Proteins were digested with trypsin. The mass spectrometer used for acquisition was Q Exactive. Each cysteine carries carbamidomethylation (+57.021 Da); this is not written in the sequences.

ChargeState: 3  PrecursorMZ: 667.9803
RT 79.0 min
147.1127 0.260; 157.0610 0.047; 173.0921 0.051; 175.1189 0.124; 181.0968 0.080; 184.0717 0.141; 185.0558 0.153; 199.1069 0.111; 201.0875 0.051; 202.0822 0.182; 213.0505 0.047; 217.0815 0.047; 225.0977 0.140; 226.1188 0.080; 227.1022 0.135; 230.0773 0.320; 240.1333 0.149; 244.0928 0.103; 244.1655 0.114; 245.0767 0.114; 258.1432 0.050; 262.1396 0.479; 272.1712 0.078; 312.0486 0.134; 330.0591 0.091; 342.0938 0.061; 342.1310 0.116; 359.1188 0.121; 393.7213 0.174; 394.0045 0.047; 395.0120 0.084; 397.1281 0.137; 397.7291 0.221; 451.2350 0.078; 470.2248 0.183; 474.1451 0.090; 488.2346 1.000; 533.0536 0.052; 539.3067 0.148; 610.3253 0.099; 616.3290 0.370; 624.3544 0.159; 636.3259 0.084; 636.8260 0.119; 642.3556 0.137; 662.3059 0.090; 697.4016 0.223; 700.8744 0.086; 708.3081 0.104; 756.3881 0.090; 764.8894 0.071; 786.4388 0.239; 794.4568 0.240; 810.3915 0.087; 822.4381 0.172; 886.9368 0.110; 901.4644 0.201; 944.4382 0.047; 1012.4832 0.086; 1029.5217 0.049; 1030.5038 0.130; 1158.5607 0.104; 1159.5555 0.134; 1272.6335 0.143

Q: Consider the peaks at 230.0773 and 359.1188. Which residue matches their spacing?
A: The spacing comes out at 129.0415. That corresponds to glutamate (E), residue mass 129.0426.

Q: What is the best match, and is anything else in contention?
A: NDEDQKIEQ(+0.98)DGIKPEDK
Certainty: very likely, 90%
Next best: none

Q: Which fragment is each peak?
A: {"147.1127": "y1", "262.1396": "y2", "488.2346": "y4", "616.3290": "y5", "786.4388": "y7", "393.7213": "y7^2", "901.4644": "y8", "451.2350": "y8^2", "1030.5038": "y9", "1159.5555": "y10", "1272.6335": "y11", "636.8260": "y11^2", "700.8744": "y12^2", "764.8894": "y13^2", "886.9368": "y15^2", "944.4382": "y16^2", "230.0773": "b2", "359.1188": "b3", "474.1451": "b4", "470.2248": "y4-18", "1012.4832": "y9-18", "756.3881": "y13-17^2", "213.0505": "b2-17", "342.0938": "b3-17", "202.0822": "a2", "662.3059": "precursor-17^3", "199.1069": "int(PE-28)", "217.0815": "int(DE-28)", "227.1022": "int(PE)", "244.0928": "int(DQ)", "245.0767": "int(DE)", "342.1310": "int(PED)"}

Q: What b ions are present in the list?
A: b2, b3 and b4.

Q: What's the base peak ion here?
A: For m/z 488.2346, the assignment is y4: the last 4 residues (PEDK), charge 1+.